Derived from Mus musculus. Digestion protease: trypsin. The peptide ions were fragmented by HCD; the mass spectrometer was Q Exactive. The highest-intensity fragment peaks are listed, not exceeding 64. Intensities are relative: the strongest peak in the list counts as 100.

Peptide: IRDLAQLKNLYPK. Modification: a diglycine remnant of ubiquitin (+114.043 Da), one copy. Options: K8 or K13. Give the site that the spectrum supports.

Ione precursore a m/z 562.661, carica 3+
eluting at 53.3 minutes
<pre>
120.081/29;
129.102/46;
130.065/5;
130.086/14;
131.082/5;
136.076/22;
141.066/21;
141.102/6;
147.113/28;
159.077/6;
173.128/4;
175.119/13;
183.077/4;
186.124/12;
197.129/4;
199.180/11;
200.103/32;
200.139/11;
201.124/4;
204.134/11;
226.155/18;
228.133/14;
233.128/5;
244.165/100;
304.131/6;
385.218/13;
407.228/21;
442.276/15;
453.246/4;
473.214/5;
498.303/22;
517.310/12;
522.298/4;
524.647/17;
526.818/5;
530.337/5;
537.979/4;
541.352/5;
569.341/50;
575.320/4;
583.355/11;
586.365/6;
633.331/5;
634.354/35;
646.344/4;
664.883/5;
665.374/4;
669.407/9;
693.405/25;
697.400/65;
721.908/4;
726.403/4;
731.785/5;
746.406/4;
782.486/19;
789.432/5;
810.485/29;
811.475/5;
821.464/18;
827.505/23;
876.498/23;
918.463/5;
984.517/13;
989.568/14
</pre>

The modification resides on K8; written in full, IRDLAQLK[GG]NLYPK. When tested against y1 at 147.113, y2 at 244.165 and y3 at 407.228, the placement at K8 holds and the placement at K13 does not.

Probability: 99%
Fragment matches: y2 at 244.165, b6 at 697.400, b5 at 569.341, y1-H2O at 129.102, y5 at 634.354, internal AQ at 200.103, b7 at 810.485, y1 at 147.113, y6 at 876.498, b4 at 498.303, immonium Y at 136.076, y3 at 407.228, a7 at 782.486, y2-H2O at 226.155, y7 at 989.568, internal NL at 228.133, y1-NH3 at 130.086, b3 at 385.218, internal LK[GG]NL at 583.355, internal NL-CO at 200.139, a6 at 669.407, b8^2 at 526.818, internal K[GG]NLY at 633.331, b11^2 at 721.908, b9-NH3^2 at 575.320